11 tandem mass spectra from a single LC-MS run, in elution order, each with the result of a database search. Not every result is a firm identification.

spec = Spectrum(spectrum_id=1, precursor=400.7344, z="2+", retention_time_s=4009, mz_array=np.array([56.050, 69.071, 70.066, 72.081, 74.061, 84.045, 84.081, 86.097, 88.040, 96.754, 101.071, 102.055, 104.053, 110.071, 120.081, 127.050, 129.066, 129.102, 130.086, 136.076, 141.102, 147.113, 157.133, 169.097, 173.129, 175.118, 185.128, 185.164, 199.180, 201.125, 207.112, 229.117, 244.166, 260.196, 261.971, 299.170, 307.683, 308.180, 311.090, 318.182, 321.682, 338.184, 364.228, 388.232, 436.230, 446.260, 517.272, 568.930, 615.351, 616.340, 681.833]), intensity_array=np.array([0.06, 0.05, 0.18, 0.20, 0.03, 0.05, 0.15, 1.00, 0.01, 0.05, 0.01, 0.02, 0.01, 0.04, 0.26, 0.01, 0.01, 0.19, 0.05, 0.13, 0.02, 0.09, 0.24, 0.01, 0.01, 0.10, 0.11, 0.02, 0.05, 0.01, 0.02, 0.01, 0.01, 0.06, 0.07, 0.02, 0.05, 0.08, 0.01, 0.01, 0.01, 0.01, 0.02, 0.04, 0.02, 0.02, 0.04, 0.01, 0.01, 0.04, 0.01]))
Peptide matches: {"IAVEVNR": 0.45}
Ion assignments: 72.081 [imm V], 84.045 [imm E-18], 86.097 [imm L/I], 102.055 [imm E], 157.133 [a2], 175.118 [y1], 185.128 [b2], 201.125 [internal VE-28], 229.117 [internal VE], 388.232 [y3], 517.272 [y4], 616.340 [y5]

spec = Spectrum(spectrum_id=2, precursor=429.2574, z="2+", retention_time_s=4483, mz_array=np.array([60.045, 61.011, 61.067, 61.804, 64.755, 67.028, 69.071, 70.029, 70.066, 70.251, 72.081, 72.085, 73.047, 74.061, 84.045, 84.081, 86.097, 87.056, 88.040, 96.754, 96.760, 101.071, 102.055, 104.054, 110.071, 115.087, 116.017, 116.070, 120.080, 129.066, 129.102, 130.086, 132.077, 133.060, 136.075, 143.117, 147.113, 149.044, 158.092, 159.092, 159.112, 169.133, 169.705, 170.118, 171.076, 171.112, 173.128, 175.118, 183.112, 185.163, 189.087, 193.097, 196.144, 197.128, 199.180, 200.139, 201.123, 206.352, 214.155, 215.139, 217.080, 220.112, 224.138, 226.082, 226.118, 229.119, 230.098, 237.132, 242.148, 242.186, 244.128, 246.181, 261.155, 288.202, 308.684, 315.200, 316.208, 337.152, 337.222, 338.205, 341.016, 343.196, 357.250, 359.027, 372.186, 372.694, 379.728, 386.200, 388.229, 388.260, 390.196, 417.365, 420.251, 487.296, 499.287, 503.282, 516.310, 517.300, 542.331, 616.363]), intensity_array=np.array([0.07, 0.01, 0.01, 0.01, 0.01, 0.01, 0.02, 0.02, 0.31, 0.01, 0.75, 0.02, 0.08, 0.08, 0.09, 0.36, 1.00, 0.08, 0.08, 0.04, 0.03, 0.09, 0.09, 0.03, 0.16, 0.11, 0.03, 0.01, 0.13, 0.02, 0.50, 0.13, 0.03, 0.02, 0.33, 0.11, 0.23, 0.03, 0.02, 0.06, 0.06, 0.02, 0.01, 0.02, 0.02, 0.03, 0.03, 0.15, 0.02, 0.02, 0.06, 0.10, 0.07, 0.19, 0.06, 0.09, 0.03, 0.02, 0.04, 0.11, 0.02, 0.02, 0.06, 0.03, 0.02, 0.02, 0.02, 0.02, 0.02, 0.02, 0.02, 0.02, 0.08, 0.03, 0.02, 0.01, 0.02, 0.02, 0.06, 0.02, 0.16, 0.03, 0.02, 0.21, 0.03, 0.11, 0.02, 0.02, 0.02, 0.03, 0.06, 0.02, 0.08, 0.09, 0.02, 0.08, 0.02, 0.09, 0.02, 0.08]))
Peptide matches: {"QLIIENK": 0.85}
Protein match: ribose-5-phosphate isomerase (TRIADDRAFT_58573, B3S327)
Position in protein: 92-98
Order not shown by the fragments: Q1-L2
Ion assignments: 84.045 [imm E-18], 84.081 [imm K-17], 86.097 [imm L/I], 87.056 [imm N], 101.071 [a1], 102.055 [imm E], 129.102 [y1-18], 130.086 [y1-17], 147.113 [y1], 214.155 [a2], 224.138 [b2-18], 242.148 [b2], 244.128 [y2-17], 261.155 [y2], 308.684 [y5^2], 337.222 [b3-18], 338.205 [b3-17], 372.186 [y3-18], 390.196 [y3], 420.251 [parent-18^2], 503.282 [y4], 616.363 [y5]

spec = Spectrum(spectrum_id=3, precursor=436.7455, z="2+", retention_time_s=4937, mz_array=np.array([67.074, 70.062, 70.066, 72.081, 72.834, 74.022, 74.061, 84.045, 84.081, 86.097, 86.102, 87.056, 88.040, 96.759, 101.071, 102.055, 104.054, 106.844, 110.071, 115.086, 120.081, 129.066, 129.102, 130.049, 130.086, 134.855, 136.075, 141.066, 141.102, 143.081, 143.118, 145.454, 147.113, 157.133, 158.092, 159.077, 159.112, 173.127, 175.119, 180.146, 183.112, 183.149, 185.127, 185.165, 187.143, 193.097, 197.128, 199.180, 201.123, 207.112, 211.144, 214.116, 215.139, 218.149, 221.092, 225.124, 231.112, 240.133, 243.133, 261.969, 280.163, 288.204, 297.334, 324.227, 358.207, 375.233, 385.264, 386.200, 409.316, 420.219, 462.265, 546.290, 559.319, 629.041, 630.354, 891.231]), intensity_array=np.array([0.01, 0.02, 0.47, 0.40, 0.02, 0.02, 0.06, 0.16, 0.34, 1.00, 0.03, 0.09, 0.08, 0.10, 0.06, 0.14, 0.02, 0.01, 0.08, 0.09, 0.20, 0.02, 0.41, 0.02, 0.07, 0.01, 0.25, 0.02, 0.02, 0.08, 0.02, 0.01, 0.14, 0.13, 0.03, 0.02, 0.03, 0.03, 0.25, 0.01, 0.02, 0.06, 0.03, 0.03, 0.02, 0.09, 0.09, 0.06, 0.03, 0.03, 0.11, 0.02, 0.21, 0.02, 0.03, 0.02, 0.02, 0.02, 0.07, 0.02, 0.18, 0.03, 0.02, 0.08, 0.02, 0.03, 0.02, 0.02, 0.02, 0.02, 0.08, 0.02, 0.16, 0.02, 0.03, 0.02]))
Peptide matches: not identified

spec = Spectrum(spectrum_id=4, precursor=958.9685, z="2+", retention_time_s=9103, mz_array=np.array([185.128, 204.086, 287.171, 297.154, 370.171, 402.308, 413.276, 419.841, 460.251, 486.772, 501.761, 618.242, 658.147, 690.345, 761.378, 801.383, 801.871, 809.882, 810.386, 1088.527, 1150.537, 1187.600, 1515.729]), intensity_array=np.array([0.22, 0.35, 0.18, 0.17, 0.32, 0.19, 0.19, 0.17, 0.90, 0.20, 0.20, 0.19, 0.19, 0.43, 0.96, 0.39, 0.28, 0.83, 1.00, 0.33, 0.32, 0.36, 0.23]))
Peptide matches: unidentified

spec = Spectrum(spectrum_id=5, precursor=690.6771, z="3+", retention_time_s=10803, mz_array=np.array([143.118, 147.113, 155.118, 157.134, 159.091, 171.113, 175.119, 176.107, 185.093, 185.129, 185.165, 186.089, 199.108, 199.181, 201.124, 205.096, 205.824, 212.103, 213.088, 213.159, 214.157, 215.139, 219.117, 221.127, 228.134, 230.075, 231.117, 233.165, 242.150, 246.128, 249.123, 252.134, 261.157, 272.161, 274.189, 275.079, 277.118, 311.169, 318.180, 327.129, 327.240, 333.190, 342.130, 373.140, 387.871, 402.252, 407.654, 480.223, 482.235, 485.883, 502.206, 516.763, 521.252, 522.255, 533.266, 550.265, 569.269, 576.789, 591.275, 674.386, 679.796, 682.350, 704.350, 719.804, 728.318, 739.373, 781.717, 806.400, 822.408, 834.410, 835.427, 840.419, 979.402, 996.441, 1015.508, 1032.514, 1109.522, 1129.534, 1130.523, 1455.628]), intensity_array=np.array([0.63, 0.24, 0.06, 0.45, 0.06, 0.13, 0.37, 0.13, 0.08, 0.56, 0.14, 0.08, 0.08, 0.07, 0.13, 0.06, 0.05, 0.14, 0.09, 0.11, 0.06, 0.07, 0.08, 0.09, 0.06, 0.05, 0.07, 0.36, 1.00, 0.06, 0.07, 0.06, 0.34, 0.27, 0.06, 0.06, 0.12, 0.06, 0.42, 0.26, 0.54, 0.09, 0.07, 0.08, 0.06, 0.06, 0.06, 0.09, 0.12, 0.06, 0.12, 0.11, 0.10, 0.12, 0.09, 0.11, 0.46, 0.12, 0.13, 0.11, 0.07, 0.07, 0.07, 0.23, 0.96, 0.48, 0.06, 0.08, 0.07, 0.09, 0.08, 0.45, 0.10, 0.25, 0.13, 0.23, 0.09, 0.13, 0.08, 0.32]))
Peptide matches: {"LAGIFLPNDGAC[Carbamidomethyl]HINSENK": 0.85}
Protein match: Integrin beta (TRIADDRAFT_23256, B3RT85)
Position in protein: 175-193
Order not shown by the fragments: L1-A2, I4-L6, N8-H13, N15-E17
Ion assignments: 147.113 [y1], 157.134 [a2], 185.129 [b2], 214.157 [a3], 242.150 [b3], 261.157 [y2], 318.180 [internal GIF], 327.129 [internal PND], 591.275 [y5], 679.796 [y12^2], 704.350 [y6], 719.804 [y13-17^2], 728.318 [y13^2], 1455.628 [y13]

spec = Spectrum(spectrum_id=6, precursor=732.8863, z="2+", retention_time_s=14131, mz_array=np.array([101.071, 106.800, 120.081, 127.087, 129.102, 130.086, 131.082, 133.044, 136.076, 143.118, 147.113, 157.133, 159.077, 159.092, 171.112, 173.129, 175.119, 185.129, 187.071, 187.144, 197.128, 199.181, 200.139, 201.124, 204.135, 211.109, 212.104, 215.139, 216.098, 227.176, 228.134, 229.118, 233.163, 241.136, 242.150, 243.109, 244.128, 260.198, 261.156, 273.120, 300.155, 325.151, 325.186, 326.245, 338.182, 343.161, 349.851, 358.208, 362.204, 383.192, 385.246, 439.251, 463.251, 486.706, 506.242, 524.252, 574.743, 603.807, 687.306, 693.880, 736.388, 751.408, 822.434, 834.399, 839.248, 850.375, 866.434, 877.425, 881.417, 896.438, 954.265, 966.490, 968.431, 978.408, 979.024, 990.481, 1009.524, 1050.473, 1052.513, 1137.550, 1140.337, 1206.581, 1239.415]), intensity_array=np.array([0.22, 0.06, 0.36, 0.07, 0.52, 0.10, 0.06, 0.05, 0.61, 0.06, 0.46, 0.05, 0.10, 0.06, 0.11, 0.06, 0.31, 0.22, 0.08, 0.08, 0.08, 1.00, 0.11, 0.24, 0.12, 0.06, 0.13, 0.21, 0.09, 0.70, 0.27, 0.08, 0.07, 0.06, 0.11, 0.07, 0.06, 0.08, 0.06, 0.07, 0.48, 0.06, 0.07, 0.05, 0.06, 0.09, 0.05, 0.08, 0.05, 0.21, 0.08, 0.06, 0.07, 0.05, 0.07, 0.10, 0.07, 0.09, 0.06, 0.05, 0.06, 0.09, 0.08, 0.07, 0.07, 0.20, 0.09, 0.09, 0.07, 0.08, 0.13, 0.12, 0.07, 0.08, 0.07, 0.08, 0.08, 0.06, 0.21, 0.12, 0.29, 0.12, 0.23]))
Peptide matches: unidentified

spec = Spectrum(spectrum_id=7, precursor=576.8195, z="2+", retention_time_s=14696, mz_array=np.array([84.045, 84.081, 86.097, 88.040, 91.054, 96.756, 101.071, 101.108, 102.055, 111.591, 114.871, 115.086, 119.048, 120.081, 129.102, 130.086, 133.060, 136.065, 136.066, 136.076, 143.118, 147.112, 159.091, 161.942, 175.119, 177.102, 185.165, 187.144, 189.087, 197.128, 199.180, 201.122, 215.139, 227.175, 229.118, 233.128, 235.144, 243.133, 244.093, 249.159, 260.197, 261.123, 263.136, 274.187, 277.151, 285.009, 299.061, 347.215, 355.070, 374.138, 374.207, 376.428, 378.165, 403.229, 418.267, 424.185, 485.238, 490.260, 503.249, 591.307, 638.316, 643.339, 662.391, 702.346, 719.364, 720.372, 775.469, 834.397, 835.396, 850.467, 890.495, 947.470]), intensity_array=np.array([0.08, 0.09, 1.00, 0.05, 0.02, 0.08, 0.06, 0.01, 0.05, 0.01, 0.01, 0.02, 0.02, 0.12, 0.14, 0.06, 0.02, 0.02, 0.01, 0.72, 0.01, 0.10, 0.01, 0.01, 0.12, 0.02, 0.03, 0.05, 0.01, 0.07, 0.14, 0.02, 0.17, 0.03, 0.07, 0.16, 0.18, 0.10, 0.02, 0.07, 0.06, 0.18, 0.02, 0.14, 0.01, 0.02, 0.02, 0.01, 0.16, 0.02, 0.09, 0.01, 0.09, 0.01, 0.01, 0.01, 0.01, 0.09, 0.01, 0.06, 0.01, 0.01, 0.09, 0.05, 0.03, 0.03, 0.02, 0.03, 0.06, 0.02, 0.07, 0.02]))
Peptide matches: {"VYDLPFGLTK": 0.60}
Ion assignments: 84.081 [imm K-17], 86.097 [imm L/I], 88.040 [imm D], 101.108 [imm K], 120.081 [imm F], 129.102 [y1-18], 130.086 [y1-17], 136.076 [imm Y], 147.112 [y1], 187.144 [internal LT-28], 197.128 [internal LT-18], 201.122 [internal DL-28], 215.139 [internal LT], 229.118 [internal DL], 235.144 [a2], 263.136 [b2], 378.165 [b3], 418.267 [y4], 662.391 [y6], 775.469 [y7], 890.495 [y8]
Likely also present: EIYPYILDQTSEVR, 3+, precursor 575.96. Ions: 175.119 [y1], 243.133 [b2], 274.187 [y2], 403.229 [y3], 490.260 [y4], 503.249 [b4], 591.307 [y5], 719.364 [y6], 834.397 [y7]

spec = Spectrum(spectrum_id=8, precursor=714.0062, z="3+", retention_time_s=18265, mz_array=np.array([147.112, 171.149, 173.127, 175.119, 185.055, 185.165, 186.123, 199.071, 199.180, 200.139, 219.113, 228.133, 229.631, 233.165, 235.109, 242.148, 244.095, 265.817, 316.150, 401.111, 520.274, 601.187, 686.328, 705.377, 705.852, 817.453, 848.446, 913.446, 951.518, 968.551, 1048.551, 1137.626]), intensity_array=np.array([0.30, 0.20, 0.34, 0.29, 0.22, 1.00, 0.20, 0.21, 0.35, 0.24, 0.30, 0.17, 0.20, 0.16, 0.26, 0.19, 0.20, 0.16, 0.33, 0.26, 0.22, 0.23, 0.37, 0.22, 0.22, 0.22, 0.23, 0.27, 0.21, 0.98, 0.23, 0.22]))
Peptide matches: unassigned

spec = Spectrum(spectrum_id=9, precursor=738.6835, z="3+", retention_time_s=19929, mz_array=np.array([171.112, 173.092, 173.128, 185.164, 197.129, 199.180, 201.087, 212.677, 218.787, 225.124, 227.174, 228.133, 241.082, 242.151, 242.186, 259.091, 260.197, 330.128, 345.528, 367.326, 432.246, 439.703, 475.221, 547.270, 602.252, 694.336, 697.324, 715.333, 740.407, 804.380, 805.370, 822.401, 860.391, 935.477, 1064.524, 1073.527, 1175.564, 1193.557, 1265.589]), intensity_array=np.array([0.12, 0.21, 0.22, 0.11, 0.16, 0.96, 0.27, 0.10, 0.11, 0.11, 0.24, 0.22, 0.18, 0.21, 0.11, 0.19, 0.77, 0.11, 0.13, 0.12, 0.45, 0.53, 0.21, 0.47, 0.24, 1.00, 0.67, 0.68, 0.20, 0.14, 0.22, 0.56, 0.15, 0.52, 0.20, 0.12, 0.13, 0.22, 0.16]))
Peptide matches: no reliable match

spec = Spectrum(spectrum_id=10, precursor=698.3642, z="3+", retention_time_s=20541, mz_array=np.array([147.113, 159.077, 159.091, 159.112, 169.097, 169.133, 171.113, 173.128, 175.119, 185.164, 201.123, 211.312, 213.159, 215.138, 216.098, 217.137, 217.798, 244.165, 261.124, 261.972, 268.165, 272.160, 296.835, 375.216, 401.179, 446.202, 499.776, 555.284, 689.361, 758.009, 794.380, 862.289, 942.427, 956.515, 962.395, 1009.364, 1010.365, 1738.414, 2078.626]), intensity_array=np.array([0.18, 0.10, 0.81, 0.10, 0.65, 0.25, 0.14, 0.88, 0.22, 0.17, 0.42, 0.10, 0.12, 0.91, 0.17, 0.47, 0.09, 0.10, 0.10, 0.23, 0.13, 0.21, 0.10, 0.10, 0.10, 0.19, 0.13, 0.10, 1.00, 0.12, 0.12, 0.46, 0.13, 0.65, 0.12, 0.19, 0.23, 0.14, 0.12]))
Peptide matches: no peptide assigned

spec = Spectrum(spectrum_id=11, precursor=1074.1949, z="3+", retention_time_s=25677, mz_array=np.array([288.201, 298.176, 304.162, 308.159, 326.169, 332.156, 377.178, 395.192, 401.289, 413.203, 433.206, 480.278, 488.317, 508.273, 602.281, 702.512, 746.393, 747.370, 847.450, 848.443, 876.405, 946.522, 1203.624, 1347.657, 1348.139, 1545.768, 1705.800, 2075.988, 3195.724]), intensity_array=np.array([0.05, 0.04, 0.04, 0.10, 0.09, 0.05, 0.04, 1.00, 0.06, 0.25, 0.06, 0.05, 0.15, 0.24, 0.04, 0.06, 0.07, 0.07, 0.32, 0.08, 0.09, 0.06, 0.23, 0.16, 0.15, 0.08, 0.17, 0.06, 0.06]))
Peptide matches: no confident match

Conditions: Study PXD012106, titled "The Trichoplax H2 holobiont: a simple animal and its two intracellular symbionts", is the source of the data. The origin of the sample is Trichoplax sp. H2. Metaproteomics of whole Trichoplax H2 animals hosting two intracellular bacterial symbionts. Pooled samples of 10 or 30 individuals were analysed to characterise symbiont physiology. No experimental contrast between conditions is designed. Conditions of this sample: material: whole animals. Protein digestion was performed with trypsin. The instrument was Q Exactive, and the fragmentation method was HCD.